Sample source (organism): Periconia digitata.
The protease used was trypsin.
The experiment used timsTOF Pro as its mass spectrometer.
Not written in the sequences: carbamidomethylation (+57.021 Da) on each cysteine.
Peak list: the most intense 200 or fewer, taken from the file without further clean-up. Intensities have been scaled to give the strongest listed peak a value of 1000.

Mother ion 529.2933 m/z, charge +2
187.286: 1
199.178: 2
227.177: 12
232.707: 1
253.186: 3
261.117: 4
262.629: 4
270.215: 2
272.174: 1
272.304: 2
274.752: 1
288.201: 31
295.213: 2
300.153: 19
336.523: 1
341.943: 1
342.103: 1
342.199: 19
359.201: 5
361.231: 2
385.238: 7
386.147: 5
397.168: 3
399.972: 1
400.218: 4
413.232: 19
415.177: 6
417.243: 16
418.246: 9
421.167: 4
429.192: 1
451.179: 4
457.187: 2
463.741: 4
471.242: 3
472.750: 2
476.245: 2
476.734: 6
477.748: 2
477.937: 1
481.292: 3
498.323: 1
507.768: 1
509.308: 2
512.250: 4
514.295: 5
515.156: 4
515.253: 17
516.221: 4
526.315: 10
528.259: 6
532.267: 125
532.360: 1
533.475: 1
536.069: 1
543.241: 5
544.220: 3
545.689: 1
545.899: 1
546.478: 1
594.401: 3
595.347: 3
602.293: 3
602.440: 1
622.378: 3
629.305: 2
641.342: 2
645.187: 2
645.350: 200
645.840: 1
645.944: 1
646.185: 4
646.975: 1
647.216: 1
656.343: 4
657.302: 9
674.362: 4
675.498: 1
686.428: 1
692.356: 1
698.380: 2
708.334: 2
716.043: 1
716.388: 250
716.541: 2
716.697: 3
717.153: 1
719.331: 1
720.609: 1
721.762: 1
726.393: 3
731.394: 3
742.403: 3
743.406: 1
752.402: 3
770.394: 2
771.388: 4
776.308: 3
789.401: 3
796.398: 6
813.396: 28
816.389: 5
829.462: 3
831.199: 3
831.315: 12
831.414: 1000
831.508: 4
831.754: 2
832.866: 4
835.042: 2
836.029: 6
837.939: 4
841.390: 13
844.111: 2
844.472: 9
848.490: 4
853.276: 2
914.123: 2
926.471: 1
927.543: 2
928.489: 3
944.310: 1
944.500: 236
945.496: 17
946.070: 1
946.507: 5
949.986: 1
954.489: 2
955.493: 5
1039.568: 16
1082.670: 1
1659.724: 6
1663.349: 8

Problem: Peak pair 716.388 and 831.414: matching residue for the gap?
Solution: The distance between the peaks is 115.026, which fits the residue mass of aspartate (D), 115.027.

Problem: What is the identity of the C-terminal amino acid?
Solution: It is arginine (R).

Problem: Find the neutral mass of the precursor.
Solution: Multiplying (m/z − 1.00728) by 2 gives a neutral mass of 1056.572 Da.

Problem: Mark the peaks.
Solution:
831.414  y7+
716.388  y6+
944.500  y8+
645.350  y5+
532.267  y4+
288.201  y2+
813.396  y7-H2O+
300.153  int(LDA)
413.232  b4+
342.199  b3+
945.496  y8+ 13C
417.243  y3+
227.177  b2+
526.315  b5+
418.246  y3+ 13C
415.177  int(DAID)
946.507  y8+ 13C2
463.741  y8-H2O++
400.218  y3-NH3+
471.242  int(IDEL)
199.178  a2+
698.380  y6-H2O+
472.750  y8++
770.394  b7+
641.342  b6+
429.192  int(AIDE)
498.323  a5+

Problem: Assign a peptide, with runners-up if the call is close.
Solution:
#1 LLDAIDELR: 0.99

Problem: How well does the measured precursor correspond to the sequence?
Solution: Using the theoretical m/z of 529.2980, one obtains an error of -9.0 ppm.

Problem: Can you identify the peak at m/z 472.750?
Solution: For m/z 472.750, the assignment is y8++: the last 8 residues (LDAIDELR), charge 2+.